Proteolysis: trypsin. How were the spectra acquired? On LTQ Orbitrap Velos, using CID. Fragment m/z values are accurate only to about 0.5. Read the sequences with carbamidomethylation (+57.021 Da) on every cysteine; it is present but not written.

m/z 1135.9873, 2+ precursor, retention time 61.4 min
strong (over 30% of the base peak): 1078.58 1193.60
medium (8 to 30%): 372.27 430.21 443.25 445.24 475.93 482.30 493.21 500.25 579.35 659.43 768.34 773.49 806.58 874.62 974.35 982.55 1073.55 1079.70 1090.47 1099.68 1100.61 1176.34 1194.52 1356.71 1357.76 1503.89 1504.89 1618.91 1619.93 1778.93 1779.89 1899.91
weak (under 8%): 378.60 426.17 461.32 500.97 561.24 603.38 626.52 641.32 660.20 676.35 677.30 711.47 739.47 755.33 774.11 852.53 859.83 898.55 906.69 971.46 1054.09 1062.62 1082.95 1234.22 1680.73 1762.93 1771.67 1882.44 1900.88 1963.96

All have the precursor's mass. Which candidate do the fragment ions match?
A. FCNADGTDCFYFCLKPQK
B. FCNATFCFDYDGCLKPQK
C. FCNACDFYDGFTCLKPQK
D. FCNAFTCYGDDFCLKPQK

Answer C: FCNACDFYDGFTCLKPQK. Series b and y, matched ions: 10 for A, 10 for B, 17 for C and 10 for D.

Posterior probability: 0.99
Ions assigned:
ion	m/z
y3+	372.27
y4-H2O+	482.30
b4+	493.21
y4+	500.25
b6+	768.34
y6+	773.49
y7+	874.62
b7-NH3+	898.55
y16++	982.55
y17++	1062.62
y9+	1078.58
y9+ isotope	1079.70
b9-NH3+	1176.34
y10+	1193.60
y10+ isotope	1194.52
y11+	1356.71
y11+ isotope	1357.76
y12+	1503.89
y12+ isotope	1504.89
y13+	1618.91
y13+ isotope	1619.93
b14+	1771.67
y14+	1778.93
y14+ isotope	1779.89
b15+	1899.91
b15+ isotope	1900.88
y16+	1963.96